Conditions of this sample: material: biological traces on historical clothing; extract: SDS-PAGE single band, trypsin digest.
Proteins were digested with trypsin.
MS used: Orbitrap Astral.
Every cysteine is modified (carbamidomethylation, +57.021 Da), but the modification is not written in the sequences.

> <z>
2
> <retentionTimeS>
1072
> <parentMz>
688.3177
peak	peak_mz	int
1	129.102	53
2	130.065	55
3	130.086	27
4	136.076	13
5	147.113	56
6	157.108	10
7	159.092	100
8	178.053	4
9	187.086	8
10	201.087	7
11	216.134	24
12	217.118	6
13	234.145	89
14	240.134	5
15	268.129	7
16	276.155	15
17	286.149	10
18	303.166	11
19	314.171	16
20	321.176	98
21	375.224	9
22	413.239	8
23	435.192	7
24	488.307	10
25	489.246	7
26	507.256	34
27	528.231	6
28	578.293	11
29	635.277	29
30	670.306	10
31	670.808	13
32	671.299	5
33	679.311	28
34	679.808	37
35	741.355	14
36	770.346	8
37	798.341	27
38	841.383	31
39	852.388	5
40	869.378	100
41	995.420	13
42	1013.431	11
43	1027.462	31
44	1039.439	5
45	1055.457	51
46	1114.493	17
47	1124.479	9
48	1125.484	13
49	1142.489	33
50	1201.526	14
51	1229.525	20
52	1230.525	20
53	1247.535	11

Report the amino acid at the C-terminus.
K = lysine.

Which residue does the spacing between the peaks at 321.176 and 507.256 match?
The gap is 186.080, which matches tryptophan (W), residue mass 186.079.

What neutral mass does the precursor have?
From (m/z − 1.00728) × 2 we get 1374.621 Da.

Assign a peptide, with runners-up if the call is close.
{"REGYEYAWSSK": 0.99}

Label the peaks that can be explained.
{"y1": 147.113, "y2": 234.145, "y3": 321.176, "y4": 507.256, "y5": 578.293, "y6": 741.355, "b2": 286.149, "b5": 635.277, "b6": 798.341, "b7": 869.378, "b7++": 435.192, "b8": 1055.457, "b8++": 528.231, "b9": 1142.489, "b10": 1229.525, "y1-H2O": 129.102, "y1-NH3": 130.086, "y2-H2O": 216.134, "y2-NH3": 217.118, "y3-H2O": 303.166, "y4-H2O": 489.246, "y7-H2O": 852.388, "b9-H2O": 1124.479, "a6": 770.346, "a7": 841.383, "a8": 1027.462, "a9": 1114.493, "a10": 1201.526, "precursor-H2O++": 679.311, "precursor-NH3++": 679.808, "immonium Y": 136.076, "immonium W": 159.092, "b9-H2O isotope": 1125.484, "b10 isotope": 1230.525}